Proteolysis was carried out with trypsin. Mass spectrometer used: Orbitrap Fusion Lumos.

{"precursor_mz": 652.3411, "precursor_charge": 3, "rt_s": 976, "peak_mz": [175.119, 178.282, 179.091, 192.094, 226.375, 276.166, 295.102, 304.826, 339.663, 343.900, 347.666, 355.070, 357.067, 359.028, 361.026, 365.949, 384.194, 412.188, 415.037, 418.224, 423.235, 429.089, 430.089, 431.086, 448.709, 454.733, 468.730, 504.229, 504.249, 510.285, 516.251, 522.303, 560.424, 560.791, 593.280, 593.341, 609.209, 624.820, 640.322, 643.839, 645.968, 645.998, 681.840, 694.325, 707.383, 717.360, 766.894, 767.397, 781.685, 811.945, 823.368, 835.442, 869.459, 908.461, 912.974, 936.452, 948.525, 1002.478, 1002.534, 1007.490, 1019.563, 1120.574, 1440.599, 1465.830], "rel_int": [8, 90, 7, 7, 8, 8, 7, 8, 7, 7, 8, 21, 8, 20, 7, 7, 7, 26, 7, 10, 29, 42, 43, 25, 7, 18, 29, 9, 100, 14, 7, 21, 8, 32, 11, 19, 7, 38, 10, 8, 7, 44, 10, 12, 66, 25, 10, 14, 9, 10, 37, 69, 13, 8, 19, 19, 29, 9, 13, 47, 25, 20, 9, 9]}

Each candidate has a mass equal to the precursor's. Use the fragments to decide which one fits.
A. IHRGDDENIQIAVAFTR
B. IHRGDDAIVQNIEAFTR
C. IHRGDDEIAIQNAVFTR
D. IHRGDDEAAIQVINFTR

Best fit: C
Matched b and y ions stand at 10 for A, 6 for B, 25 for C and 8 for D.

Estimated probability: 0.99
What each peak is:
175.119	y1
276.166	y2
347.666	b6^2
412.188	b7^2
418.224	y7^2
423.235	y3
468.730	b8^2
504.249	b9^2
510.285	y9^2
522.303	y4
560.791	b10^2
593.341	y5
624.820	b11^2
681.840	b12^2
694.325	b6
707.383	y6
717.360	b13^2
766.894	b14^2
767.397	b14^2 13C
823.368	b7
835.442	y7
908.461	a8
936.452	b8
948.525	y8
1002.534	y9-NH3
1007.490	b9
1019.563	y9
1120.574	b10